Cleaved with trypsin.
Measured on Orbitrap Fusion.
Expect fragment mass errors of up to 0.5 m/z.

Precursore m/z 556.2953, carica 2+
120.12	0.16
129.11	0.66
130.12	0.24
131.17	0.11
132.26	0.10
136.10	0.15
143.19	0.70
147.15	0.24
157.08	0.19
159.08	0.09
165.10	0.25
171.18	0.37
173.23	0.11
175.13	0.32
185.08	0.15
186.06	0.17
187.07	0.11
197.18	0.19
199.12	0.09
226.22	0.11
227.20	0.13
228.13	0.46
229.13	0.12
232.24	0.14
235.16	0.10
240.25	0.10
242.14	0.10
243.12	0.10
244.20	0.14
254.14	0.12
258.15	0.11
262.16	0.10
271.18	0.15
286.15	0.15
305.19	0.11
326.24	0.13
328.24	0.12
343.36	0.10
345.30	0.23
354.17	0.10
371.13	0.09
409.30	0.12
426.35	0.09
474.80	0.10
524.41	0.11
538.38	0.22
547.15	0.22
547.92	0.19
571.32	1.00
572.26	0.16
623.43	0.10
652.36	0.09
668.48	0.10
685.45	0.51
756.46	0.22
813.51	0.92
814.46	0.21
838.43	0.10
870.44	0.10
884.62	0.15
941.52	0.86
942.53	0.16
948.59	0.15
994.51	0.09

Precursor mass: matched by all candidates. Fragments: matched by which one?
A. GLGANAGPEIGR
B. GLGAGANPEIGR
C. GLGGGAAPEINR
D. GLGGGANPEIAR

Answer B: GLGAGANPEIGR.

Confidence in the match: 0.99
Explained peaks: 143.19 [a2], 171.18 [b2], 175.13 [y1], 228.13 [b3], 232.24 [y2], 271.18 [a4], 328.24 [a5 or y3-NH3], 343.36 [y6²⁺], 345.30 [y3], 409.30 [b6-H2O], 571.32 [y5], 572.26 [y5 M+1], 685.45 [y6], 756.46 [y7], 813.51 [y8], 814.46 [y8 M+1], 884.62 [y9], 941.52 [y10], 942.53 [y10 M+1]